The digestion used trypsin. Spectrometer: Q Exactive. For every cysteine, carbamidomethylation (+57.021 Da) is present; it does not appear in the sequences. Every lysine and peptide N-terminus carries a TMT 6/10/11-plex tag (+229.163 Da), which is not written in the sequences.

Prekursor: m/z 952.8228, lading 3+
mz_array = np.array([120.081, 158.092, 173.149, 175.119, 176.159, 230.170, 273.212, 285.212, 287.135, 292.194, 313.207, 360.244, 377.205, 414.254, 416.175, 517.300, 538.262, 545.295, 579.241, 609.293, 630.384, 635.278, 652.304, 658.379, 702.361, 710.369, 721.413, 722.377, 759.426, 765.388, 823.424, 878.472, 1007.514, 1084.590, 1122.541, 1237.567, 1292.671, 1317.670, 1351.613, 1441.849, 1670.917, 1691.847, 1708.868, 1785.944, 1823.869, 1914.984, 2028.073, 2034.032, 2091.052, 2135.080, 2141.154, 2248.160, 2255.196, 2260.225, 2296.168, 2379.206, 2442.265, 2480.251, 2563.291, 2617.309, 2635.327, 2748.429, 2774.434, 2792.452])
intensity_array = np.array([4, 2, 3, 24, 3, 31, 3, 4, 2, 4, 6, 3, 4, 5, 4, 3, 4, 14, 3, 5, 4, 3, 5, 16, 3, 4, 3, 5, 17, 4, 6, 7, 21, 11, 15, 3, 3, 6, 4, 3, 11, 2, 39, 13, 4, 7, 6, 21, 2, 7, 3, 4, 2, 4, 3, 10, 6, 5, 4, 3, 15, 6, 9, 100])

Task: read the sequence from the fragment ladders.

Precursor m/z 952.8228 at 3+ works out to 2855.447 Da neutral mass.

The y series goes from the C-terminus, and its starting value is water plus a proton (19.018):
y1 175.119: +156.101 = R
y 538.262: +363.143 = an unassigned stretch
y 652.304: +114.042 = N
y 765.388: +113.084 = L/I
y 878.472: +113.084 = L/I
y 1007.514: +129.042 = E
y 1122.541: +115.027 = D
y 1237.567: +115.026 = D
y 1351.613: +114.046 = N
y 1708.868: +357.255 = K(+229.16)
y 2034.032: +325.164 = an unassigned stretch
y 2135.080: +101.048 = T
y 2248.160: +113.080 = L/I
y 2379.206: +131.046 = M
y 2480.251: +101.045 = T
From the last y ion up to MH+: 376.20 = M(+15.99) with the terminal +229.16

b series read N-terminus first; origin at a proton (1.007):
b1 377.205: +376.198 = M(+15.99) with the terminal +229.16
b3 609.293: +232.088 = a gap consistent with M + T
b4 722.377: +113.084 = L/I
b5 823.424: +101.047 = T

These steps get as far as M(+15.99)TMLT<325.164>KNDDELLN<363.143>R, leaving the gaps open. L is written for L/I.

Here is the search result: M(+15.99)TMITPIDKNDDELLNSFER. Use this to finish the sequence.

PID accounts for the 325.164 gap (calc. 325.164).
SFE accounts for the 363.143 gap (calc. 363.143).
Its calculated mass is 2855.445 Da, and the precursor gives 2855.447.

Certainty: confident
Interpreted peaks:
* 1708.868 = y12
* 230.170 = cleaved tag
* 175.119 = y1
* 1007.514 = y8
* 2034.032 = y15
* 759.426 = b5-CH4SO
* 658.379 = b4-CH4SO
* 1122.541 = y9
* 545.295 = b3-CH4SO
* 1785.944 = b12-CH4SO
* 1084.590 = b8-CH4SO
* 1670.917 = b11-CH4SO
* 2379.206 = y18
* 2135.080 = y16
* 1914.984 = b13-CH4SO
* 878.472 = y7
* 2028.073 = b14-CH4SO
* 823.424 = b5
* 414.254 = b2-CH4SO
* 609.293 = b3
* 652.304 = y5
* 2480.251 = y19
* 722.377 = b4
* 377.205 = b1
* 538.262 = y4
* 765.388 = y6
* 120.081 = F immonium
* 2248.160 = y17
* 1351.613 = y11
* 2141.154 = b15-CH4SO
* 702.361 = int. DKND
* 1237.567 = y10
* 635.278 = y5-NH3
* 1441.849 = b9-CH4SO
* 158.092 = y1-NH3
* 2255.196 = b16-CH4SO
* 287.135 = y2-NH3
* 1691.847 = y12-NH3